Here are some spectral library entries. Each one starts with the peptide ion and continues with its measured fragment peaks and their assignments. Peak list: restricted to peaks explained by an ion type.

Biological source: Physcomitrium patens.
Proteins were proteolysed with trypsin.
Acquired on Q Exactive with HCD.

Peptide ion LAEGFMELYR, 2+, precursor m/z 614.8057
102.056   44 Imm-E
120.081   91 Imm-F
157.133   88 a2
175.118   33 y1
185.128   100 b2
580.305   41 y4
711.352   59 y5
915.435   64 y7
1044.479   83 y8
Conf.: 0.99

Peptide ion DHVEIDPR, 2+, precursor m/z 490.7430
110.071   11 Imm-H
175.119   28 y1
225.098   6 a2
253.093   41 b2
255.144   7 y2-NH3
272.171   100 y2
352.160   18 b3
481.202   11 b4
Conf.: 0.99

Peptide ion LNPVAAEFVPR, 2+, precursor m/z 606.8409
120.081   41 Imm-F
228.134   40 b2
268.166   30 int(PVA)
493.274   72 y9 2+
518.313   27 y4
718.390   36 y6
789.425   100 y7
888.478   33 y8
985.544   65 y9
Conf.: 0.99

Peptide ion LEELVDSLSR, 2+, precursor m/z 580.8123
175.120   31 y1
215.139   100 a2
243.134   84 b2
372.178   34 b3
462.264   50 y4
577.292   44 y5
676.357   35 y6
789.451   50 y7
918.489   50 y8
Conf.: 0.99

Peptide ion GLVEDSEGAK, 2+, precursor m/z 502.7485
129.102   27 y1-H2O
143.118   100 a2
171.113   44 b2
201.123   27 y2-NH3
229.118   25 int(VE)
270.180   19 b3
404.215   15 y4
606.274   39 y6
735.315   74 y7
787.349   21 b8
834.385   47 y8
Conf.: 0.99